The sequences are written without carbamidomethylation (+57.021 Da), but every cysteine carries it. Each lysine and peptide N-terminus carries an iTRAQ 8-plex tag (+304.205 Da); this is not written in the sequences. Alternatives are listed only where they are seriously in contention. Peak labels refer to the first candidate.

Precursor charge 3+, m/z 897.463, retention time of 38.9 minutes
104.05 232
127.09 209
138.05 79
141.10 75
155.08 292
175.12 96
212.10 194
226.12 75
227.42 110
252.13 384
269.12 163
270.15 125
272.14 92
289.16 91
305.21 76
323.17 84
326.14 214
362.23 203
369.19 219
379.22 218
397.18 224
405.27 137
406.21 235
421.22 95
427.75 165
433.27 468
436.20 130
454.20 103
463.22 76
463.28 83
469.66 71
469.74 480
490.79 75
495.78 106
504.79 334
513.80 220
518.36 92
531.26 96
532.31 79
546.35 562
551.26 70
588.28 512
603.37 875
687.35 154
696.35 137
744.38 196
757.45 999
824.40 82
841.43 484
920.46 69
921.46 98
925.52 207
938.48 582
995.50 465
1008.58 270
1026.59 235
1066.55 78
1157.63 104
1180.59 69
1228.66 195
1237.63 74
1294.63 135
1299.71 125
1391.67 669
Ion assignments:
175.12 → y1+
289.16 → y3+
531.26 → y7+
588.28 → y8+
687.35 → y9+
744.38 → y10+
841.43 → y11+
421.22 → y11++
938.48 → y12+
469.74 → y12++
995.50 → y13+
1066.55 → y14+
1180.59 → y16+
1237.63 → y17+
1294.63 → y18+
1391.67 → y19+
696.35 → y19++
362.23 → b1+
433.27 → b2+
546.35 → b3+
603.37 → b4+
757.45 → b6+
925.52 → b8+
1026.59 → b9+
1157.63 → b10+
1228.66 → b11+
1299.71 → b12+
272.14 → y3-NH3+
824.40 → y11-NH3+
921.46 → y12-NH3+
1008.58 → b9-H2O+
405.27 → a2+
518.36 → a3+
127.09 → int. GP-CO
155.08 → int. GP
212.10 → int. GPG
226.12 → int. GPA
252.13 → int. PGP
269.12 → int. PGGG
270.15 → int. PAT
323.17 → int. PGPA
326.14 → int. PGGGG
104.05 → imm. M
Match: GALGPGPATMAAPGGGGAGPPGVGGGGAGGR, probability 0.99
PTMs: only the fixed ones
Elemental formula: C106[13C]7H184N37[15N]O36S
Calculated mass: 2689.3661 Da
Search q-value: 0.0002
Source protein: Oxysterol-binding protein (OSBP, A0A452DT16)
Position in protein: 8-38
Species: Capra hircus

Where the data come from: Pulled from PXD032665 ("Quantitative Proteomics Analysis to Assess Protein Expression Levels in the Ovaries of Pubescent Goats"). This sample is of Capra hircus origin. Conditions of this sample: strain: Anhui white goat; material: ovary; itraq mix: prepubertal and pubertal ovaries. Peptides were generated by digestion with trypsin. Measured on Q Exactive HF.